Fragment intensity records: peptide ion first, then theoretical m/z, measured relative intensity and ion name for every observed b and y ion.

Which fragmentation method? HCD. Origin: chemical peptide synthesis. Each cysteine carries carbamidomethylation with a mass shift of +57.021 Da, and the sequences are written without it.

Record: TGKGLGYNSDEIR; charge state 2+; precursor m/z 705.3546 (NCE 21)
1123.538 <1000> <y10>
953.432 <987> <y8>
626.320 <761> <y11(2+)>
457.277 <675> <b5>
288.203 <531> <y2>
1122.506 <440> <b11>
287.171 <393> <b3>
417.246 <288> <y3>
733.348 <282> <y6>
1066.516 <257> <y9>
344.193 <198> <b4>
896.411 <196> <y7>
677.362 <195> <b7>
514.298 <172> <b6>
175.119 <154> <y1>
993.464 <148> <b10>
654.831 <132> <y12(2+)>
619.305 <130> <y5>

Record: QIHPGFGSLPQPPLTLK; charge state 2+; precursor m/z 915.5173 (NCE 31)
668.434 <1000> <y6>
379.209 <716> <b3>
1451.826 <569> <y14>
893.545 <428> <y8>
1162.600 <213> <b11>
726.417 <198> <y14(2+)>
794.946 <180> <y15(2+)>
571.381 <131> <y5>
147.113 <130> <y1>
937.489 <109> <b9>
1150.683 <106> <y11>
361.245 <103> <y3>
1354.773 <100> <y13>
260.197 <83> <y2>
242.150 <72> <b2>
824.405 <29> <b8>
1006.630 <29> <y9>

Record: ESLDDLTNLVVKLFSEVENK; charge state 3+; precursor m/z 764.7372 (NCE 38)
261.156 <1000> <y2>
147.113 <889> <y1>
1093.589 <456> <y9>
965.494 <441> <y8>
217.082 <404> <b2>
852.410 <389> <y7>
1192.657 <369> <y10>
390.198 <365> <y3>
445.193 <177> <b4>
489.267 <157> <y4>
705.341 <156> <y6>
1291.726 <148> <y11>
673.304 <122> <b6>
330.166 <115> <b3>
547.298 <112> <y9(2+)>
702.909 <110> <y12(2+)>
618.309 <103> <y5>

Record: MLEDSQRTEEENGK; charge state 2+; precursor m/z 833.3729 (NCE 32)
204.134 <1000> <y2>
318.177 <888> <y3>
245.132 <830> <b2>
1348.568 <770> <b11>
1090.483 <727> <b9>
1219.526 <698> <b10>
711.311 <661> <y12(2+)>
589.276 <652> <y10(2+)>
767.853 <635> <y13(2+)>
646.789 <477> <y11(2+)>
447.220 <416> <y4>
1421.614 <412> <y12>
576.262 <398> <y5>
147.113 <375> <y1>
1462.611 <344> <b12>
1177.544 <343> <y10>
860.393 <326> <b7>
1292.571 <312> <y11>
806.353 <235> <y7>
1519.633 <205> <b13>
962.454 <200> <y8>
489.201 <184> <b4>
374.174 <172> <b3>
961.441 <140> <b8>
705.305 <105> <y6>
760.320 <97> <b13(2+)>

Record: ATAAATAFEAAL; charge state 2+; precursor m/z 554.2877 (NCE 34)
132.102 <1000> <y1>
203.139 <545> <y2>
173.092 <330> <b2>
315.166 <272> <b4>
244.129 <224> <b3>
834.399 <185> <b9>
558.288 <176> <b7>
386.203 <172> <b5>
705.357 <136> <b8>
487.251 <122> <b6>
905.436 <77> <b10>
976.473 <42> <b11>
274.176 <39> <y3>

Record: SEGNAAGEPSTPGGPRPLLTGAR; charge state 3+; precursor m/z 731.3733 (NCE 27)
738.918 <1000> <y15(2+)>
831.950 <730> <y17(2+)>
867.468 <516> <y18(2+)>
902.987 <148> <y19(2+)>
803.439 <108> <y16(2+)>
459.183 <80> <b5>
988.519 <57> <y21(2+)>
217.082 <57> <b2>
596.352 <49> <y12(2+)>
530.221 <45> <b6>
716.285 <38> <b8>
388.146 <36> <b4>
960.008 <20> <y20(2+)>
274.103 <18> <b3>
690.391 <17> <y14(2+)>
646.875 <14> <y13(2+)>
175.119 <6> <y1>
587.242 <6> <b7>
727.446 <3> <y7>
519.314 <3> <y10(2+)>

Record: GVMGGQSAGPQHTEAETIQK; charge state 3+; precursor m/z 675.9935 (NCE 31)
869.921 <1000> <y17(2+)>
748.871 <605> <y14(2+)>
935.442 <442> <y18(2+)>
669.836 <430> <y12(2+)>
841.411 <368> <y16(2+)>
705.355 <324> <y13(2+)>
157.097 <280> <b2>
275.171 <271> <y2>
147.113 <244> <y1>
641.325 <190> <y11(2+)>
919.473 <161> <y8>
489.303 <127> <y4>
1056.532 <114> <y9>
1338.665 <105> <y12>
818.425 <96> <y7>
689.383 <95> <y6>
1281.643 <88> <y11>
528.770 <80> <y9(2+)>
388.255 <70> <y3>
345.159 <59> <b4>
1184.591 <46> <y10>